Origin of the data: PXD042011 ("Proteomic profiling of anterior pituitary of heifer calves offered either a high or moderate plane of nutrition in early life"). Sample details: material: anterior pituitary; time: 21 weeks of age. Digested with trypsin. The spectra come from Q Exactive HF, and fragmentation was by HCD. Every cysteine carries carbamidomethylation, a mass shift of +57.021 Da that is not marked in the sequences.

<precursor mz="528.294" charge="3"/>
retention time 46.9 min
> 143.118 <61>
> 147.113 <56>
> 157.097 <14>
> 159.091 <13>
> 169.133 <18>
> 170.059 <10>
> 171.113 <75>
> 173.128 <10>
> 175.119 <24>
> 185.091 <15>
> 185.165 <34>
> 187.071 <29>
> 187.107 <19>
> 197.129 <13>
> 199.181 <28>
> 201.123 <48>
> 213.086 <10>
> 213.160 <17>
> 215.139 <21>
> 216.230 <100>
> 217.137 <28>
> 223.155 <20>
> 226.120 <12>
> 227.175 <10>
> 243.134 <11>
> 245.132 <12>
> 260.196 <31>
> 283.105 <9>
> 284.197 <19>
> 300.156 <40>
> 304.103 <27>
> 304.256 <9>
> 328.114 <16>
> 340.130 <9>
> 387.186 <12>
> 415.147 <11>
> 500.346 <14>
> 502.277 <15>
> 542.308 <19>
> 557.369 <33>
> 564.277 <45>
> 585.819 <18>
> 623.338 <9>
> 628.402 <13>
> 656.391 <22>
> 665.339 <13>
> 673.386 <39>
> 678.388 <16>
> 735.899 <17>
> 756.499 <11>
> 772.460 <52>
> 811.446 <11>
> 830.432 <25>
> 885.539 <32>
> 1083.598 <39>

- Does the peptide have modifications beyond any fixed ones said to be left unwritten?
  Negative.

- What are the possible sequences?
  IGELSPDDKAPSILK (very strong)

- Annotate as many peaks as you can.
  143.118,a2
147.113,y1
171.113,b2
260.196,y2
300.156,b3
328.114,int PDD
387.186,int GELS
415.147,int SPDD
542.308,y10^2+
557.369,y5
585.819,y11^2+
628.402,y6
756.499,y7
1083.598,y10
Looks chimeric with: AVIVLNEGIK (2+, m/z 528.33): b3 284.197, y6 673.386, y7 772.460, y8 885.539